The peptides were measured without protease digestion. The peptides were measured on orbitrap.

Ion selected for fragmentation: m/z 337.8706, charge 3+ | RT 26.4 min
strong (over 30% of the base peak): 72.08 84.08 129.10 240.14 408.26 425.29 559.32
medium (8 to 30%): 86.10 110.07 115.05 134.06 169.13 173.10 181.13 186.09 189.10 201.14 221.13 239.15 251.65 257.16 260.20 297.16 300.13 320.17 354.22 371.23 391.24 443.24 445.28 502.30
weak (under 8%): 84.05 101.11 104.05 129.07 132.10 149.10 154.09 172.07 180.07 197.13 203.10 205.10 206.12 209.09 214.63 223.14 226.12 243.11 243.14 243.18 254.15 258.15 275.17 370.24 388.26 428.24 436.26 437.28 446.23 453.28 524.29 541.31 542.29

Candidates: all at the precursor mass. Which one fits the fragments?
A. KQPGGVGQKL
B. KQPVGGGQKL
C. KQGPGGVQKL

KQPVGGGQKL, listed as B.

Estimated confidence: firm, 99%
What each peak is: 72.08 = Imm-V | 84.05 = Imm-Q-17 | 84.08 = Imm-K-17 | 86.10 = Imm-L/I | 101.11 = a1 | 132.10 = y1 | 172.07 = GGG internal | 214.63 = y4-17^2 | 223.14 = y4^2 | 239.15 = b2-18 | 240.14 = b2-17 | 243.11 = GGQ internal | 243.14 = y5-17^2 | 251.65 = y5^2 | 254.15 = PVG internal | 257.16 = b2 | 260.20 = y2 | 300.13 = GGGQ internal | 354.22 = b3 | 370.24 = y3-18 | 371.23 = y3-17 | 388.26 = y3 | 425.29 = a4 | 436.26 = b4-17 | 445.28 = y4 | 453.28 = b4 | 502.30 = y5 | 542.29 = y6-17 | 559.32 = y6